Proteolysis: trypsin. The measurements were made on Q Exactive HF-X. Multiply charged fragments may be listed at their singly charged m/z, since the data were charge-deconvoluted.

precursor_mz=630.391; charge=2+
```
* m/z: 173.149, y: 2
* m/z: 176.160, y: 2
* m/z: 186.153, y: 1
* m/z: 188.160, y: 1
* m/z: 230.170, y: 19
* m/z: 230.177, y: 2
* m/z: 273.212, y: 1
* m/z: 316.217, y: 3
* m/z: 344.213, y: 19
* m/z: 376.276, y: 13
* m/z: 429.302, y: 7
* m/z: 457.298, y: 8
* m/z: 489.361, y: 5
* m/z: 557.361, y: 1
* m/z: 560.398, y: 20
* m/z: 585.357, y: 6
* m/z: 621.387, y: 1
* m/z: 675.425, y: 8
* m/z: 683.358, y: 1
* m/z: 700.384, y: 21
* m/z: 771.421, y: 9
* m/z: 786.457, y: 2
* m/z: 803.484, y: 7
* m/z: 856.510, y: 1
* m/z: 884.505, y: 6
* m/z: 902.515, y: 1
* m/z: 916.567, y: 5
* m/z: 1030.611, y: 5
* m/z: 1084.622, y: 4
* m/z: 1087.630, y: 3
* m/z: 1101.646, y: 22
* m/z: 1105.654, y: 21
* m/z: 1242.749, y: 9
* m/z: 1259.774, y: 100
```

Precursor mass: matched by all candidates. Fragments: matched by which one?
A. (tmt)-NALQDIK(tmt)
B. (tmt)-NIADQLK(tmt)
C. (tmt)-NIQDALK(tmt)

Candidate C. The number of matched b and y ions is 6 for A, 8 for B and 12 for C.

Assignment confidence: high
Labelled peaks:
m/z 376.276: y1
m/z 489.361: y2
m/z 560.398: y3
m/z 675.425: y4
m/z 803.484: y5
m/z 916.567: y6
m/z 344.213: b1
m/z 457.298: b2
m/z 585.357: b3
m/z 700.384: b4
m/z 771.421: b5
m/z 884.505: b6
m/z 786.457: y5-17
m/z 683.358: b4-17
m/z 316.217: a1
m/z 429.302: a2
m/z 557.361: a3
m/z 856.510: a6
m/z 621.387: parent-18^2+
m/z 1259.774: parent
m/z 230.170: cleaved tag